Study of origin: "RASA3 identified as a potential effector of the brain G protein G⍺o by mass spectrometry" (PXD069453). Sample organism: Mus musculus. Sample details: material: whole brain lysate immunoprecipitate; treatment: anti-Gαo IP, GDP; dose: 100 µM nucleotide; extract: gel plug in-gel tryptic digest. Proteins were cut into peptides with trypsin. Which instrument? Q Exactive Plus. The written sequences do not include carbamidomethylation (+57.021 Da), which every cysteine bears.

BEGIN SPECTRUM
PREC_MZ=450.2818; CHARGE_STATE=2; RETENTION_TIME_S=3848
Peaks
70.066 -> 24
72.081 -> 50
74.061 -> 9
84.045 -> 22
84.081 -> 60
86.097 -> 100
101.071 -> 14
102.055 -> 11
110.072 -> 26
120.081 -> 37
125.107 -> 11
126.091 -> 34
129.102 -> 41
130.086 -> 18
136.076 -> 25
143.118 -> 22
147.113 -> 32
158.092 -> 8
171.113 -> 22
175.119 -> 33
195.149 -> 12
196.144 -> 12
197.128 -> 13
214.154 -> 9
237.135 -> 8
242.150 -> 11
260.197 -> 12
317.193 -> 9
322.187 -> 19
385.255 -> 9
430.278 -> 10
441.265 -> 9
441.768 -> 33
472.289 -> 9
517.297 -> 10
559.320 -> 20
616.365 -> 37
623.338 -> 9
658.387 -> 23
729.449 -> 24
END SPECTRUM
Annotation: {"147.113": "y1", "260.197": "y2", "517.297": "y4", "616.365": "y5", "729.449": "y6", "171.113": "b1", "129.102": "y1-H2O", "130.086": "y1-NH3", "623.338": "b5-NH3", "143.118": "a1", "441.768": "parent-NH3++", "214.154": "internal QL-CO", "242.150": "internal QL", "72.081": "Imm-V", "84.045": "Imm-E-H2O", "84.081": "Imm-K-NH3", "86.097": "Imm-L/I", "101.071": "Imm-Q", "102.055": "Imm-E"}
Top candidate: [+42.0106]-KLVEQLK
Certainty: 90%
Could also be: nothing close
Modifications: acetylation on the N-terminus
Chemical formula: C41H74N10O12
Mass error: +0.3 ppm
Share of listed intensity explained: 60%
Cleavages seen: 5 of 6
Observed mass: 898.549 Da